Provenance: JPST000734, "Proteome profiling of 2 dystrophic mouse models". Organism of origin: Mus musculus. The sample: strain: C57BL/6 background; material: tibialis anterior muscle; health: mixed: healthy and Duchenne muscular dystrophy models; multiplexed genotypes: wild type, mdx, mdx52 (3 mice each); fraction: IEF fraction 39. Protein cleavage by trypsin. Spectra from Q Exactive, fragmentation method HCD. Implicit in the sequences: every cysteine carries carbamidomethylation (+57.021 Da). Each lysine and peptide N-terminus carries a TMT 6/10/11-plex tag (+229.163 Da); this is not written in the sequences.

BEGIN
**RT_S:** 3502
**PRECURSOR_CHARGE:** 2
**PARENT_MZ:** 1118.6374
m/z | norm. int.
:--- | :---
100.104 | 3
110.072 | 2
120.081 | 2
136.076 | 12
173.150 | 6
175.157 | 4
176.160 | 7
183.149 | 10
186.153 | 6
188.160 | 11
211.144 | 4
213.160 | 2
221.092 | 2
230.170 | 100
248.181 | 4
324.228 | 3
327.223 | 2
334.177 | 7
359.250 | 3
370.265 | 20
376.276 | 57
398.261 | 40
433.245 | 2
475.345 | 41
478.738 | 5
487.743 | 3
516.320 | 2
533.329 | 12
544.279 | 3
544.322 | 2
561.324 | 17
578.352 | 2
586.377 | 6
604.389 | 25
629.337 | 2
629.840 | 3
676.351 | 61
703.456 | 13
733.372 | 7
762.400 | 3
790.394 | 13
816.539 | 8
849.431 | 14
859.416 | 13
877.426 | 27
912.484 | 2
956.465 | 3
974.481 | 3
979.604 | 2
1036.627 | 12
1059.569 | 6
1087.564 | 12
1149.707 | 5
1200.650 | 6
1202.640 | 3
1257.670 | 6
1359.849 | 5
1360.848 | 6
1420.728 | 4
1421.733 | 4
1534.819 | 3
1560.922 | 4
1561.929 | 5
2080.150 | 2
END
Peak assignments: 136.076 [imm Y], 183.149 [PI-CO internal], 211.144 [PI internal], 213.160 [LV internal], 221.092 [GY internal], 230.170 [cleaved tag], 324.228 [PII internal], 327.223 [b1], 334.177 [IGY internal], 359.250 [y1-NH3], 370.265 [a2], 376.276 [y1], 398.261 [b2], 433.245 [GYLV internal], 475.345 [y2], 533.329 [a3], 561.324 [b3], 586.377 [y3-H2O], 604.389 [y3], 676.351 [b4], 703.456 [y4], 733.372 [b5], 762.400 [a6], 790.394 [b6], 816.539 [y5], 849.431 [a7], 859.416 [b7-H2O], 877.426 [b7], 956.465 [b8-H2O], 974.481 [b8], 979.604 [y6], 1036.627 [y7], 1059.569 [a9], 1087.564 [b9], 1149.707 [y8], 1200.650 [b10], 1257.670 [b11], 1359.849 [y10], 1360.848 [y10 M+1], 1420.728 [b12], 1421.733 [b12 M+1], 1560.922 [y13], 1561.929 [y13 M+1]
Leading candidate: PAYDGGSPIIGYLVEVK
Conf.: 99%
Chemical formula: C99[13C]8H168N20[15N]2O29 | Mass error: +2.0 ppm | Protein match: Titin (Ttn, A2ASS6) | Position in protein: 21401-21417 | Species: Mus musculus | Precursor neutral mass: 2235.260 Da | Order not fixed by the main ion series: none